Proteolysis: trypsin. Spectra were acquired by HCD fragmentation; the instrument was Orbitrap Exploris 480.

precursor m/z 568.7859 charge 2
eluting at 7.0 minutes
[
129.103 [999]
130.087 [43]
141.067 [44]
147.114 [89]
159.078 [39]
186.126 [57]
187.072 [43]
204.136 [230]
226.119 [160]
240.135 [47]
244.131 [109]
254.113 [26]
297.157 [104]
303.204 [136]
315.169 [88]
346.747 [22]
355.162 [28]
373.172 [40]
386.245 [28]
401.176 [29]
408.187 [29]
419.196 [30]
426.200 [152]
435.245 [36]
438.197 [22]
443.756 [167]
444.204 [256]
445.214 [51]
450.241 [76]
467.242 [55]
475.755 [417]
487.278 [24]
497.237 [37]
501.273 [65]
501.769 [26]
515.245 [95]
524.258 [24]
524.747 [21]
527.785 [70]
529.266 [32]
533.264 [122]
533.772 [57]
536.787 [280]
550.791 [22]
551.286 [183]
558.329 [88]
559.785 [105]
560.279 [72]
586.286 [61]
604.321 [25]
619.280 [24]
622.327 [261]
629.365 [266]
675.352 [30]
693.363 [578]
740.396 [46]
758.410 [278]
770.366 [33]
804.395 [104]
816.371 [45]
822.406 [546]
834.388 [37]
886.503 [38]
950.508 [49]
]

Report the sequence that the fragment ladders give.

Converting the precursor at m/z 568.7859 (2+) to neutral mass gives 1135.557 Da.

Take water plus a proton (19.018) as the start and read the y series from the C-terminus:
y1 147.114: +128.096 = K
y2 204.136: +57.022 = G
y3 303.204: +99.068 = V
y4 450.241: +147.037 = M(+15.99)
y5 551.286: +101.045 = T
y6 622.327: +71.041 = A
y7 693.363: +71.036 = A
y8 822.406: +129.043 = E
y9 950.508: +128.102 = K
Gap from the last y ion to MH+: 186.06 = a gap that fits A + D, or E + G (order open)

With a proton (1.007) as the starting point, the b ladder from the N-terminus reads:
b? 187.072: +186.065 = a gap that fits W, or A + D, or E + G (order open)
b? 315.169: +128.097 = K
b? 515.245: +200.076 = a gap that fits A + E, or C + P (order open)
b? 586.286: +71.041 = A

From these steps alone: {186.065}KEAATM[+15.9949]VGK.

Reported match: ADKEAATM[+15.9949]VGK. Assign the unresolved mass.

186.065 = AD (calculated 186.064)
Peptide mass: 1135.554 Da (calculated).

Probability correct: 99%
Peaks accounted for:
y1+ 147.114
y2+ 204.136
y3+ 303.204
y4+ 450.241
y5+ 551.286
y6+ 622.327
y7+ 693.363
y8+ 822.406
y9+ 950.508
y9++ 475.755
y10++ 533.264
b2+ 187.072
b3+ 315.169
b5+ 515.245
b6+ 586.286
y1-H2O+ 129.103
y1-NH3+ 130.087
y2-H2O+ 186.126
y6-CH4SO+ 558.329
y6-H2O+ 604.321
y7-CH4SO+ 629.365
y7-H2O+ 675.352
y8-CH4SO+ 758.410
y8-H2O+ 804.395
y9-CH4SO+ 886.503
y9-CH4SO++ 443.756
y9-NH3++ 467.242
y10-CH4SO++ 501.273
b3-H2O+ 297.157
b4-H2O+ 426.200
b5-H2O+ 497.237
a2+ 159.078
prec-CH4SO++ 536.787
prec-H2O++ 559.785
prec-NH3++ 560.279
int DK 244.131
int DKE-H2O 355.162
int DKE 373.172
int ATM[+15.9949]V 419.196